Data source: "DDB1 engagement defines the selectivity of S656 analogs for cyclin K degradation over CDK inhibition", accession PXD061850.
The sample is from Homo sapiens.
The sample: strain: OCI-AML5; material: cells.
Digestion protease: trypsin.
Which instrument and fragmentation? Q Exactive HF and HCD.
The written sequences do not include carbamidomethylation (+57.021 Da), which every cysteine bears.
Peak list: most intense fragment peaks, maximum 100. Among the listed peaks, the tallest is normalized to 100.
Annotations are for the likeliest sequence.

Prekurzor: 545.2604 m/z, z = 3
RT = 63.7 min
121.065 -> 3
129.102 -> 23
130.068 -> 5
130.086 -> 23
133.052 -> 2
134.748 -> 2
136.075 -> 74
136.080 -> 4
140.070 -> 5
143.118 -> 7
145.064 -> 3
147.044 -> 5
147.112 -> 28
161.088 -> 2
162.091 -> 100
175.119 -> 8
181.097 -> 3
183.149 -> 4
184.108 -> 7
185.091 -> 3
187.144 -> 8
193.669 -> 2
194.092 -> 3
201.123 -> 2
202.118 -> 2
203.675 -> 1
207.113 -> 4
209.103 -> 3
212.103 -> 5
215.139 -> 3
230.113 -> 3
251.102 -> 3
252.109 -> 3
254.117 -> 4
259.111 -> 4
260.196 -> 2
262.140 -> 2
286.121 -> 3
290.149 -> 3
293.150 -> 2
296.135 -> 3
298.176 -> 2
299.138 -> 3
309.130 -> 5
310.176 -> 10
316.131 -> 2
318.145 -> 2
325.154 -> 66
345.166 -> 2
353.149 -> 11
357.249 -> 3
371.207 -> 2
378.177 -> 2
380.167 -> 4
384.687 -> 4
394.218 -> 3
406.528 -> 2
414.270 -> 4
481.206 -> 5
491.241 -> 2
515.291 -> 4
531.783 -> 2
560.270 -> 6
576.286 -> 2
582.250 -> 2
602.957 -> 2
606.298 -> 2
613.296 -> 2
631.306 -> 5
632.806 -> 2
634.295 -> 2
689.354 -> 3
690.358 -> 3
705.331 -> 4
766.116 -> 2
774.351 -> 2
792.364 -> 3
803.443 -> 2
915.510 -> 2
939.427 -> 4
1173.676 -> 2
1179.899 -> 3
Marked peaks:
| m/z | ion |
|---|---|
| 129.102 | y(1)-H2O |
| 130.086 | y(1)-NH3 |
| 136.075 | imm(Y) |
| 147.112 | y(1) |
| 162.091 | a(1) |
| 187.144 | internal TI-CO |
| 202.118 | internal QT-CO |
| 209.103 | internal HA |
| 212.103 | internal QT-H2O |
| 215.139 | internal TI |
| 230.113 | internal QT |
| 251.102 | internal SY |
| 252.109 | internal NH |
| 293.150 | y(2)-NH3 |
| 296.135 | internal HAS |
| 309.130 | internal GNH |
| 310.176 | y(2) |
| 325.154 | a(2) |
| 353.149 | b(2) |
| 380.167 | internal GNHA |
| 384.687 | y(6)++ |
| 481.206 | b(3) |
| 560.270 | y(4) |
| 582.250 | b(4) |
| 613.296 | y(5)-H2O |
| 631.306 | y(5) |
| 632.806 | y(11)-NH3++ |
| 939.427 | y(8) |
Proposed peptide: (+26.02)-YYQTIGNHASYYK - 0.90
Mods: an acetaldehyde adduct on the N-terminus
Theoretical neutral mass: 1632.7573 Da
Backbone bonds with an ion: 9 of 12
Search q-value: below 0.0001
Protein's organism: Homo sapiens
Observed mass: 1632.759 Da